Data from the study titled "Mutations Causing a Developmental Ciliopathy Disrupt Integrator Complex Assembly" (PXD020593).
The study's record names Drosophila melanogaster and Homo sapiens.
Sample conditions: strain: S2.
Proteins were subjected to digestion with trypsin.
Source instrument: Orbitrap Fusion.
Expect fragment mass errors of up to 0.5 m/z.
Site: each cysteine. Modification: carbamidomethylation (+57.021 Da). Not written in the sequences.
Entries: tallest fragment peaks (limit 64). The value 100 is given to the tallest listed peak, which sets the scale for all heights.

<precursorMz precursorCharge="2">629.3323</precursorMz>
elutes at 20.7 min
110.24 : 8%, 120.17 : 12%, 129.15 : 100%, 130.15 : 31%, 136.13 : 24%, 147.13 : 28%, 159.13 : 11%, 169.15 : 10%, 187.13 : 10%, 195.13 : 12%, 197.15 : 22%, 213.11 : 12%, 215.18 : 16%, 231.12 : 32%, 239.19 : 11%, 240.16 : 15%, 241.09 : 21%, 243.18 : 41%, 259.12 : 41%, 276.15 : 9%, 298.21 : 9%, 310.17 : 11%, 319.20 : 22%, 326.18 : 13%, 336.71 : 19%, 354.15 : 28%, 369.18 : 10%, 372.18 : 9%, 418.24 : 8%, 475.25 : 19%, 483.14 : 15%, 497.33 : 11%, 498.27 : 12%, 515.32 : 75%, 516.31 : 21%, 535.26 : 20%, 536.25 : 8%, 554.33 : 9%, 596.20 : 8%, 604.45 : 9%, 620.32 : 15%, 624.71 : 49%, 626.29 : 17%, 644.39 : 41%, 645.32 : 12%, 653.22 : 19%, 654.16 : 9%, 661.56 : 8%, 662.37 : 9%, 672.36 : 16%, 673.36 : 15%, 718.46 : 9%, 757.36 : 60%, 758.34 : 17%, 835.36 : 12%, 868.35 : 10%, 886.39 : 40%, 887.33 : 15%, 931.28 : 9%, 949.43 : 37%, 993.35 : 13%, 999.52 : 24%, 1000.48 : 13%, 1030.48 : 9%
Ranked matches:
* EELELEPVTAK, probability 0.99
Monoisotopic mass: 1256.6500 Da | Precursor mass error: +0.0 ppm | Cleavages seen: 8 of 10 | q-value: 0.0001 | Taxon: Drosophila melanogaster | Precursor neutral mass: 1256.650 Da | Residues whose order the peaks leave open: T9-A10
Fragment assignments: {"y1-H2O": 129.15, "y5": 515.32, "y7": 757.36, "y6": 644.39, "b2": 259.12, "y8": 886.39, "a2": 231.12, "b3-H2O": 354.15, "y1": 147.13, "y9": 999.52, "y3": 319.20, "y5+i": 516.31, "b2-H2O": 241.09, "y7+i": 758.34, "y8+i": 887.33, "b4-H2O": 483.14, "precursor-H2O²⁺": 620.32, "y9+i": 1000.48, "y5-NH3": 498.27, "y6+i": 645.32, "y5-H2O": 497.33, "b3": 372.18, "b5-H2O": 596.20, "y4": 418.24}